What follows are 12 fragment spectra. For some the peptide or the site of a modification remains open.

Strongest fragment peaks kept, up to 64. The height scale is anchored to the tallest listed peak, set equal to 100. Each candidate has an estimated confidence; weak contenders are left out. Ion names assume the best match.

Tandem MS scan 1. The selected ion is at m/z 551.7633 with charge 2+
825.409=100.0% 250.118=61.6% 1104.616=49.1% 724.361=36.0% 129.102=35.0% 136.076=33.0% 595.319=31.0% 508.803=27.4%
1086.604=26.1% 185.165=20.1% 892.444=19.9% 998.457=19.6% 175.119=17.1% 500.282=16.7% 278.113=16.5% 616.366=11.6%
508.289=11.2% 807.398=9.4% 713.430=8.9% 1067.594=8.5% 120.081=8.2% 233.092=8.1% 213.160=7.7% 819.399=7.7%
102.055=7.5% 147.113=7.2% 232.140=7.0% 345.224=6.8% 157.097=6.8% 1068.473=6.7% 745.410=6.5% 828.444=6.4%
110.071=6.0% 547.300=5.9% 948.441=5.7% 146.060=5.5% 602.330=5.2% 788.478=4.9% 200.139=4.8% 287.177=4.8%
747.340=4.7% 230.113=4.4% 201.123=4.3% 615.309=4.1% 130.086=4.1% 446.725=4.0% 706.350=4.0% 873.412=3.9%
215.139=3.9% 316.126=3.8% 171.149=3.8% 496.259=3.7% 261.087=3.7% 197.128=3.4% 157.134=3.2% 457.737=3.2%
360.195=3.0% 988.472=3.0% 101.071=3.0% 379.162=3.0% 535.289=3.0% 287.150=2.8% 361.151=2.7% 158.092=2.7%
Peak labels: 825.409 [y7+], 250.118 [a2+], 724.361 [y6+], 136.076 [imm(Y)], 595.319 [y5+], 175.119 [y1+], 278.113 [b2+], 508.289 [y4+], 807.398 [y7-H2O+], 102.055 [imm(E)], 232.140 [y2+], 345.224 [y3+], 706.350 [y6-H2O+], 261.087 [b2-NH3+], 988.472 [y8+], 379.162 [b3+], 361.151 [b3-H2O+], 158.092 [y1-NH3+]
Potential peptides: {"NYTESYLGR": "likely, 75%", "another sequence or form": "long shot, 25%"}

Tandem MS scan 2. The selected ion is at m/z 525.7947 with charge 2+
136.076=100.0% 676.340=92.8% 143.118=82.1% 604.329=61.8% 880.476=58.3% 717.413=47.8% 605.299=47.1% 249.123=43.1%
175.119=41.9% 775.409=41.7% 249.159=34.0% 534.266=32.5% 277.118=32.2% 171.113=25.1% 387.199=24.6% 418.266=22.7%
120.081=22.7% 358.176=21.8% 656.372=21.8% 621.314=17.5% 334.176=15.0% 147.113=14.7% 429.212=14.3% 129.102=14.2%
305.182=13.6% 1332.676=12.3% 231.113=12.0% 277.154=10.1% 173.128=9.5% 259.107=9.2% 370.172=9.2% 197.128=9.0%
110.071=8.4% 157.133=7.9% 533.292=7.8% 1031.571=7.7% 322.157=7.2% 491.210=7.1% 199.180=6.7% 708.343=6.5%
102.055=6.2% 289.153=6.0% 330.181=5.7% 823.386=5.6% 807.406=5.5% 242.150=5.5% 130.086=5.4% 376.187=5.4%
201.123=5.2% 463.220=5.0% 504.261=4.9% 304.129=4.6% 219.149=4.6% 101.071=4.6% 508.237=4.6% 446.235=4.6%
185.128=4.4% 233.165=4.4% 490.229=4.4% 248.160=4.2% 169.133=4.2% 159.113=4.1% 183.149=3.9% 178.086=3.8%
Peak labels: 136.076 [imm(Y)], 143.118 [a2+], 604.329 [y6+], 880.476 [y8+], 717.413 [y7+], 171.113 [b2+], 418.266 [y4+], 334.176 [b3+], 147.113 [y1+], 129.102 [y1-H2O+], 305.182 [y3+], 533.292 [y5+], 130.086 [y1-NH3+], 463.220 [int(YIAN[+0.9840])], 248.160 [y2+]
Potential peptides: {"GIYIAN[+0.9840]IGTK": "near certain, 99%"}
Mods: deamidation on N6
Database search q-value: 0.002

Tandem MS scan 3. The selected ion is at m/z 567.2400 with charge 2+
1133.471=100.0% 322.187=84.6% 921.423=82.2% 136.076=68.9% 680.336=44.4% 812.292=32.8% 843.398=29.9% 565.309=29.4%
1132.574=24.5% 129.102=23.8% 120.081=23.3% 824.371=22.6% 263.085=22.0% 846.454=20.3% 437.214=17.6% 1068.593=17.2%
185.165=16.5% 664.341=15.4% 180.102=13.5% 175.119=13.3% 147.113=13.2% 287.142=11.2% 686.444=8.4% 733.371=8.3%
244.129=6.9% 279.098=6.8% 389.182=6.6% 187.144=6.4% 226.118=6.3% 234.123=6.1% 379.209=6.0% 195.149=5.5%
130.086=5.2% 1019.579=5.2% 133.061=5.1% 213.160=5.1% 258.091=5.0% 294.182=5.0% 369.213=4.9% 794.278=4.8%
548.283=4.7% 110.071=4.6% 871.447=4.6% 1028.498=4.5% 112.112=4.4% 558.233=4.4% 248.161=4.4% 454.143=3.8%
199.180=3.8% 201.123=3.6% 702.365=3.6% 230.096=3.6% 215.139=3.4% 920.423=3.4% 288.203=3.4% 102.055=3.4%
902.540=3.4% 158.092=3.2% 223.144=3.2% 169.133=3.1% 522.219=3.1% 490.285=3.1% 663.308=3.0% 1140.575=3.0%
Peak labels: 1133.471 [precursor+], 322.187 [y2+], 136.076 [imm(Y)], 680.336 [y5+], 812.292 [b6+], 843.398 [y6+], 565.309 [y4+], 120.081 [imm(F)], 263.085 [a2+], 437.214 [y3+], 175.119 [y1+], 244.129 [int(DK)], 279.098 [int(YD)], 794.278 [b6-H2O+], 548.283 [y4-NH3+], 558.233 [precursor-H2O++], 454.143 [b3+], 158.092 [y1-NH3+], 522.219 [int(YDKD)], 663.308 [y5-NH3+]
Potential peptides: {"C[+39.9949]FYDKDFR": "likely, 75%", "another sequence or form": "long shot, 25%"}

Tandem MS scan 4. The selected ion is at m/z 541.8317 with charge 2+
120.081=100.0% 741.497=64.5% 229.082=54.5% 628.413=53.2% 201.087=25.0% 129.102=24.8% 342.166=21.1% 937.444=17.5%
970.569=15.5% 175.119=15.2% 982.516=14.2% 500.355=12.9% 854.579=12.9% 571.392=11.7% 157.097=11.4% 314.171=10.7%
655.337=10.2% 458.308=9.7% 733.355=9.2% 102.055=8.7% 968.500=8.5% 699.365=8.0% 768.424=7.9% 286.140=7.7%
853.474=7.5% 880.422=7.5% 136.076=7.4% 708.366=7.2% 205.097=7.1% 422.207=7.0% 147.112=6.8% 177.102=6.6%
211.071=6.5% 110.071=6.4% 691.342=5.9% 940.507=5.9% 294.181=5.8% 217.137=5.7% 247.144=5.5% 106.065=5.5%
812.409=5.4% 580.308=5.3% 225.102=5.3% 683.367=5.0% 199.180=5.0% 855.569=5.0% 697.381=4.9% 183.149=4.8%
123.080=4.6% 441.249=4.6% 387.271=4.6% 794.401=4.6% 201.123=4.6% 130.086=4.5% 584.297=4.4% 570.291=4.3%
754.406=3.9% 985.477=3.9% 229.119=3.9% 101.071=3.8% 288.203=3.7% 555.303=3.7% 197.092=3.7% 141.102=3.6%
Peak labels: 741.497 [y6+], 229.082 [b2+], 628.413 [y5+], 201.087 [a2+], 342.166 [b3+], 175.119 [y1+], 500.355 [y4+], 854.579 [y7+], 314.171 [a3+], 211.071 [b2-H2O+], 387.271 [y3+], 101.071 [imm(Q)], 288.203 [y2+]
Potential peptides: {"[+42.0106]-DALIQIVLR": "likely, 70%", "another sequence or form": "long shot, 30%"}

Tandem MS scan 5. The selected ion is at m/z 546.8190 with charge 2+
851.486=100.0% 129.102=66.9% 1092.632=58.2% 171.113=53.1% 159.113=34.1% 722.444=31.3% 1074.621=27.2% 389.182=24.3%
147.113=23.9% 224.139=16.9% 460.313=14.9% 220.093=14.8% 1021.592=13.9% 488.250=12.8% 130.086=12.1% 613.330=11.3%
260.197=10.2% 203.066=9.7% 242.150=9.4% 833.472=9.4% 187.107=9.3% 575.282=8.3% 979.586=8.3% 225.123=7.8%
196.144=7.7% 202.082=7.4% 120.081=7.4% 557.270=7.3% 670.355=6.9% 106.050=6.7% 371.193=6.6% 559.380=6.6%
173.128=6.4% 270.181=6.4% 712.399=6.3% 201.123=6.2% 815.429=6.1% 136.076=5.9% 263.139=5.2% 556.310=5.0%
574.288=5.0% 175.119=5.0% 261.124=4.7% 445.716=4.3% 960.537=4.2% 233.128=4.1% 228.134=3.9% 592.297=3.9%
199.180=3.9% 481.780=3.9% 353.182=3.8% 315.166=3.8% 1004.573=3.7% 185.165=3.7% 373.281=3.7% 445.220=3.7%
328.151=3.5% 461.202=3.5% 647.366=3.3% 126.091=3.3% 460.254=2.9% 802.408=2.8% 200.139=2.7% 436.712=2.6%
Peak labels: 851.486 [y7+], 129.102 [y1-H2O+], 1092.632 [precursor+], 722.444 [y6+], 147.113 [y1+], 224.139 [b2-H2O+], 460.313 [y4+], 130.086 [y1-NH3+], 260.197 [y2+], 242.150 [b2+], 833.472 [y7-H2O+], 979.586 [y8+], 225.123 [b2-NH3+], 371.193 [b3+], 559.380 [y5+], 815.429 [b7-H2O+], 136.076 [imm(Y)], 481.780 [y8-NH3++], 353.182 [b3-H2O+], 373.281 [y3+]
Potential peptides: {"[+42.0106]-AKEYVSLLK": "very likely, 85%", "another sequence or form": "long shot, 15%"}
Mods: acetylation on the N-terminus
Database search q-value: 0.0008

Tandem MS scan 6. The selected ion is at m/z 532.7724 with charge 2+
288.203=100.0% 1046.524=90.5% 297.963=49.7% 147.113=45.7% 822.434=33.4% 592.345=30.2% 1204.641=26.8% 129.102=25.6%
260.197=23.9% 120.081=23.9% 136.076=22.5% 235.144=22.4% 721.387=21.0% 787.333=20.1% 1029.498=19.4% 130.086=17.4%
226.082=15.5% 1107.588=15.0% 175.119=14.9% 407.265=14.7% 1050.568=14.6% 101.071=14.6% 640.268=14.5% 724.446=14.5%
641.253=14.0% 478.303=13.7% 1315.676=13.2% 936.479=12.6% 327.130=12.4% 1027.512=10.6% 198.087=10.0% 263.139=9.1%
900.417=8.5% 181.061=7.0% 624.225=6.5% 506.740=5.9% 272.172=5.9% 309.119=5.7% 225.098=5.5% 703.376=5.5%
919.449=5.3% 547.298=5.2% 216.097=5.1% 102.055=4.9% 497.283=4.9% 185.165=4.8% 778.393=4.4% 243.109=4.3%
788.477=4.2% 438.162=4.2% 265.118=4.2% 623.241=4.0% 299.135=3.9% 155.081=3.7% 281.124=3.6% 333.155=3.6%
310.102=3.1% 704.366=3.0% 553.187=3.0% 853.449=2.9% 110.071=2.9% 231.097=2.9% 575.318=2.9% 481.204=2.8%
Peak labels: 147.113 [y1+], 822.434 [y7+], 592.345 [y5+], 129.102 [y1-H2O+], 260.197 [y2+], 120.081 [imm(F)], 721.387 [y6+], 787.333 [b7-H2O+], 130.086 [y1-NH3+], 226.082 [b2-NH3+], 407.265 [y3+], 101.071 [a1+], 640.268 [b6-H2O+], 641.253 [b6-NH3+], 478.303 [y4+], 936.479 [y8+], 327.130 [b3-NH3+], 900.417 [b8-H2O+], 225.098 [b2-H2O+], 703.376 [y6-H2O+], 919.449 [y8-NH3+], 102.055 [imm(E)], 243.109 [b2+], 333.155 [int(NAF)], 704.366 [y6-NH3+], 575.318 [y5-NH3+]
Potential peptides: {"QNTENAFLK": "likely, 75%", "another sequence or form": "long shot, 25%"}

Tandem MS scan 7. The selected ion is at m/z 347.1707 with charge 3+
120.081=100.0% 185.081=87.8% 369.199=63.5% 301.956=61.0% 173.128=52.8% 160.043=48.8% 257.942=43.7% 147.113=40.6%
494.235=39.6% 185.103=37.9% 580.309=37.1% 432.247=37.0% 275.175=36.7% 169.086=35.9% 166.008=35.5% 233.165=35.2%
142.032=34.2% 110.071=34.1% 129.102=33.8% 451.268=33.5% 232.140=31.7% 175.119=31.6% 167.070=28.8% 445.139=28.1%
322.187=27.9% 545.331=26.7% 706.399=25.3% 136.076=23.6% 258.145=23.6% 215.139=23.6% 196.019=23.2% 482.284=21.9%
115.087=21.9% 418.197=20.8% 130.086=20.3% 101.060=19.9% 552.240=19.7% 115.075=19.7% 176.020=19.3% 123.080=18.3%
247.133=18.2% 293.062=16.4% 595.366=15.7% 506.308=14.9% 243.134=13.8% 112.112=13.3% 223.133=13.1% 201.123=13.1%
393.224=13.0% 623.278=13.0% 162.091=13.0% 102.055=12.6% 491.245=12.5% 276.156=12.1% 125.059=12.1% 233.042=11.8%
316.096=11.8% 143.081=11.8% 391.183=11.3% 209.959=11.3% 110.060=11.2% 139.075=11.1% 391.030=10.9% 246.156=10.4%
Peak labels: 369.199 [y3+], 185.103 [y3++], 110.071 [imm(H)], 232.140 [y2+], 175.119 [y1+], 445.139 [b3+], 706.399 [y6-H2O+], 482.284 [y4+], 595.366 [y5+], 102.055 [imm(E)], 316.096 [b2+]
Potential peptides: {"[+26.0157]-EC[+57.0215]ELIHGR": "very likely, 90%"}
Mods: an acetaldehyde adduct on the N-terminus and carbamidomethylation on C2
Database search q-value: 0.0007

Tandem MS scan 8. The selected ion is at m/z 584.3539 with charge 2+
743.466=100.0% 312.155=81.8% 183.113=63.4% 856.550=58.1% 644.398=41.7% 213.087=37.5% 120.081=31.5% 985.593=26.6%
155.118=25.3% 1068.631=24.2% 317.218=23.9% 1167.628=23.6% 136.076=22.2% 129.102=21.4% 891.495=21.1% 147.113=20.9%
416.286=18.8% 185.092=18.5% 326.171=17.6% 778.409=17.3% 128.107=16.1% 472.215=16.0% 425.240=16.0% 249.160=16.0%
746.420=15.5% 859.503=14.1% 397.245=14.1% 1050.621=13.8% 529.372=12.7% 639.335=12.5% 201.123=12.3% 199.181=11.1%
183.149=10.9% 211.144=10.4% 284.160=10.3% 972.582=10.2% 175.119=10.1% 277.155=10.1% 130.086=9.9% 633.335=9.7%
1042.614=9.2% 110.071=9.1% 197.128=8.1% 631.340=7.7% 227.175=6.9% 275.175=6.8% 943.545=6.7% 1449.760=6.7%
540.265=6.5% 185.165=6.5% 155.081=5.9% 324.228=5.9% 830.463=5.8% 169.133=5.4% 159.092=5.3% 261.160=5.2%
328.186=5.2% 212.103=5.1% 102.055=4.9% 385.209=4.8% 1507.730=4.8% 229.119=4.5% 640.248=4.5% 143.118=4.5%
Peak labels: 743.466 [y7+], 312.155 [b3+], 183.113 [b2+], 856.550 [y8+], 644.398 [y6+], 985.593 [y9+], 155.118 [a2+], 317.218 [y3+], 129.102 [y1-H2O+], 147.113 [y1+], 416.286 [y4+], 425.240 [b4+], 397.245 [a4+], 529.372 [y5+], 639.335 [b6+], 201.123 [int(DI-CO)], 284.160 [a3+], 130.086 [y1-NH3+], 1042.614 [y10+], 328.186 [int(IVD)], 102.055 [imm(E)], 385.209 [int(DIVG)], 229.119 [int(DI)]
Potential peptides: {"[+26.0157]-VGEIVDIVGLK": "very likely, 85%", "another sequence or form": "long shot, 15%"}
Mods: an acetaldehyde adduct on the N-terminus
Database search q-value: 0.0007

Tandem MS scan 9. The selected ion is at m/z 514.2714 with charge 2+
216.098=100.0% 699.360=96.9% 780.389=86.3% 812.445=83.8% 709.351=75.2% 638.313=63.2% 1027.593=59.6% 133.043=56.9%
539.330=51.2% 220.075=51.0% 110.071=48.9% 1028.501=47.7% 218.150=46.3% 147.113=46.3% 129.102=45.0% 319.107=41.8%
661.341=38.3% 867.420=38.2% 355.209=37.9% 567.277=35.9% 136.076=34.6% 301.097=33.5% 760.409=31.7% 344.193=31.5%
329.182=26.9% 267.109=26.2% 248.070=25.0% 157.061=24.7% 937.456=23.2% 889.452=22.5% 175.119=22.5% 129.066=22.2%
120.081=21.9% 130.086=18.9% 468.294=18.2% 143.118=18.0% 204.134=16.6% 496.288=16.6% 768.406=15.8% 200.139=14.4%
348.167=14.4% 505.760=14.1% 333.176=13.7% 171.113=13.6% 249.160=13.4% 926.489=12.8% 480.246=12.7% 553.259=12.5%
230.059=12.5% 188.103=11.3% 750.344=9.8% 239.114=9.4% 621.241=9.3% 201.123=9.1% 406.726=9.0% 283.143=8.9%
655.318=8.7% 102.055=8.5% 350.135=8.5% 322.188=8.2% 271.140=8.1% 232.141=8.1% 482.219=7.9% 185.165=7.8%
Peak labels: 216.098 [b2+], 699.360 [y6+], 812.445 [y7+], 133.043 [imm(C(cam))], 539.330 [y5+], 110.071 [imm(H)], 218.150 [y2+], 147.113 [y1+], 129.102 [y1-H2O+], 355.209 [y3+], 329.182 [b3+], 130.086 [y1-NH3+], 468.294 [y4+], 200.139 [y2-H2O+], 505.760 [precursor-NH3++], 926.489 [y8+], 188.103 [a2+], 201.123 [y2-NH3+], 406.726 [y7++], 655.318 [b6-H2O+], 322.188 [int(AIH)], 482.219 [int(C[+57.0215]AIH)]
Potential peptides: {"TNLC[+57.0215]AIHAK": "near certain, 99%"}
Mods: carbamidomethylation on C4
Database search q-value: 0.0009
Termini: one end was not made by the enzyme

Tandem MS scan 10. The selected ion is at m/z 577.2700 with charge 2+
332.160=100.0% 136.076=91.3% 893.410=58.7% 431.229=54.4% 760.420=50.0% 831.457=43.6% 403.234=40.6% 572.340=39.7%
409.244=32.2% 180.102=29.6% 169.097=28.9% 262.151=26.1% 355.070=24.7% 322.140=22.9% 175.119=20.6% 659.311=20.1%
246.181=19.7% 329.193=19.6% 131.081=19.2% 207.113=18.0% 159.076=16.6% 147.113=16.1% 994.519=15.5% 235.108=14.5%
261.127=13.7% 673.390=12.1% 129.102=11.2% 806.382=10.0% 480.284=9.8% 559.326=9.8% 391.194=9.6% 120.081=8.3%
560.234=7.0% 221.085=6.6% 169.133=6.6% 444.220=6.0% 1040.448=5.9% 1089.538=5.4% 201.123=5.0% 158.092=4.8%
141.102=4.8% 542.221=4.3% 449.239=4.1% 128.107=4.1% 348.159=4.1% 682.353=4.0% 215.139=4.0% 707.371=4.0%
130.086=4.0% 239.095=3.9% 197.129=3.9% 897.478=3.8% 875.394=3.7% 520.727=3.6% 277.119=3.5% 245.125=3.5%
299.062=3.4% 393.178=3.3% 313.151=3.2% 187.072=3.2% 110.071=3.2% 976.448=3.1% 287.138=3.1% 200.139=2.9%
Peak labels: 893.410 [y8+], 431.229 [b4-CH4SO+], 175.119 [y1+], 659.311 [y6+], 329.193 [y3+], 261.127 [b2+], 806.382 [y7+], 120.081 [imm(F)], 444.220 [y4+], 1040.448 [y9+], 158.092 [y1-NH3+], 348.159 [b3+], 197.129 [b2-CH4SO+], 875.394 [y8-H2O+], 520.727 [y9++], 976.448 [y9-CH4SO+]
Potential peptides: {"IM[+15.9949]SFSQN[+0.9840]GPR": "near certain, 98%"}
Mods: oxidation on M2 and deamidation on N7
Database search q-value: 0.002

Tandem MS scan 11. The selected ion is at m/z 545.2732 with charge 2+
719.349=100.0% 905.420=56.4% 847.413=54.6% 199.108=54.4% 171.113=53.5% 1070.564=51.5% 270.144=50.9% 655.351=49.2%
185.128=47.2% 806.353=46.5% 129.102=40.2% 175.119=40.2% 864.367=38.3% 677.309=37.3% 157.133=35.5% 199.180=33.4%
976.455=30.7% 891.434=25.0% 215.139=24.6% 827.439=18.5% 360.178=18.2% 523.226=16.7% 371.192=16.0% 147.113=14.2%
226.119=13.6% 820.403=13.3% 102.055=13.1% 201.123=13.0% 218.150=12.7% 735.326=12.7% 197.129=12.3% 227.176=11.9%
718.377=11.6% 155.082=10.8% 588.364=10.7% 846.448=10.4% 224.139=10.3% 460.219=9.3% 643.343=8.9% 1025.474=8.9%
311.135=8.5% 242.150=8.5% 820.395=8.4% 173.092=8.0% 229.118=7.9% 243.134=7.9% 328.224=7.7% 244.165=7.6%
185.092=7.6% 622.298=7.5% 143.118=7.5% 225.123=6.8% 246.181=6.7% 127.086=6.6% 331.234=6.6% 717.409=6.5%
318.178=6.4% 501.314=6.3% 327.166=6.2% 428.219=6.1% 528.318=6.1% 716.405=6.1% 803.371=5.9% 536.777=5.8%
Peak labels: 719.349 [y7+], 199.108 [b2+], 171.113 [a2+], 270.144 [b3+], 655.351 [y7-CH4SO+], 175.119 [y1+], 891.434 [y9+], 827.439 [y9-CH4SO+], 360.178 [y7++], 523.226 [y5+], 371.192 [b4+], 242.150 [a3+], 820.395 [y8+], 622.298 [y6+], 803.371 [y8-NH3+]
Potential peptides: {"[+26.0157]-TAATPVSGGM[+15.9949]R": "likely, 75%", "another sequence or form": "long shot, 25%"}

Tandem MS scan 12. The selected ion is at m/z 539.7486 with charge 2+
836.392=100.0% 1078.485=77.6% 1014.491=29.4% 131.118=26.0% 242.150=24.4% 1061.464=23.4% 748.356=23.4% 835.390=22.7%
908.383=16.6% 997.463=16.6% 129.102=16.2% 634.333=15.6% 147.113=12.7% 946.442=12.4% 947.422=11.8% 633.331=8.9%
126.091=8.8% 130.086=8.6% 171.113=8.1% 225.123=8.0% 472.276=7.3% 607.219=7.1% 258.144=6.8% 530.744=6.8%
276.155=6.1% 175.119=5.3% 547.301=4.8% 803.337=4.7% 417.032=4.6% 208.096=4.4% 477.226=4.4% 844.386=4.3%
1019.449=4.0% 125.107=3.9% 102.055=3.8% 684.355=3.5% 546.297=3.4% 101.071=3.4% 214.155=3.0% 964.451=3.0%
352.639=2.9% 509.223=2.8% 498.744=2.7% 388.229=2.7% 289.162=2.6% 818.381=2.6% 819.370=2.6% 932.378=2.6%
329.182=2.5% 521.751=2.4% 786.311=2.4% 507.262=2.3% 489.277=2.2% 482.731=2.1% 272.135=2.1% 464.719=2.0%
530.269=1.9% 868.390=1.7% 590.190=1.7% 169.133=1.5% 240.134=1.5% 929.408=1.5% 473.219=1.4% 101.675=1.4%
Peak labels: 1078.485 [precursor+], 748.356 [y6+], 908.383 [y7+], 129.102 [y1-H2O+], 147.113 [y1+], 130.086 [y1-NH3+], 171.113 [b1+], 472.276 [y4+], 607.219 [b4+], 258.144 [y2-H2O+], 530.744 [precursor-H2O++], 276.155 [y2+], 803.337 [b6+], 844.386 [y7-CH4SO+], 102.055 [imm(E)], 684.355 [y6-CH4SO+], 352.639 [b5++], 932.378 [b7+], 786.311 [b6-NH3+], 868.390 [b7-CH4SO+], 590.190 [b4-NH3+]
Potential peptides: {"[+42.0106]-KC[+57.0215]M[+15.9949]EPVEK": "very likely, 90%"}
Mods: acetylation on the N-terminus, carbamidomethylation on C2 and oxidation on M3
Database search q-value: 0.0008

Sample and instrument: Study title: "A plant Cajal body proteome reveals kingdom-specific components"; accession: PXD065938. Source organism: Nicotiana benthamiana. Enzyme used for proteolysis: trypsin. Fragments with a clear isotope pattern were recalculated as singly charged ions.